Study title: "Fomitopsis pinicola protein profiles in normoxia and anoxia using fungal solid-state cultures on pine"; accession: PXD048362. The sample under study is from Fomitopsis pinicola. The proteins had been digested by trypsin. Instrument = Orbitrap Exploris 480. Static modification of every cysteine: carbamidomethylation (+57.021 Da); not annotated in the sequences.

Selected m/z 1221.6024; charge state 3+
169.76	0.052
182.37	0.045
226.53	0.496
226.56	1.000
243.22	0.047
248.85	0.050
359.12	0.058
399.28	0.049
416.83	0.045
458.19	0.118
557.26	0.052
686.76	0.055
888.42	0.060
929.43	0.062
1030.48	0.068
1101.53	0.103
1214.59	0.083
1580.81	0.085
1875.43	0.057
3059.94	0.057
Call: DGDAVVGVEYVNNGKTETAYGPVILATGGYAADFTK
How sure: 60%
Assignments:
169.76	0.052 <unassigned>
182.37	0.045 <unassigned>
226.53	0.496 <unassigned>
226.56	1.000 <unassigned>
243.22	0.047 <unassigned>
248.85	0.050 <unassigned>
359.12	0.058 <b4>
399.28	0.049 <unassigned>
416.83	0.045 <unassigned>
458.19	0.118 <b5>
557.26	0.052 <b6>
686.76	0.055 <unassigned>
888.42	0.060 <unassigned>
929.43	0.062 <y9>
1030.48	0.068 <y10>
1101.53	0.103 <y11>
1214.59	0.083 <y12>
1580.81	0.085 <y16>
1875.43	0.057 <unassigned>
3059.94	0.057 <unassigned>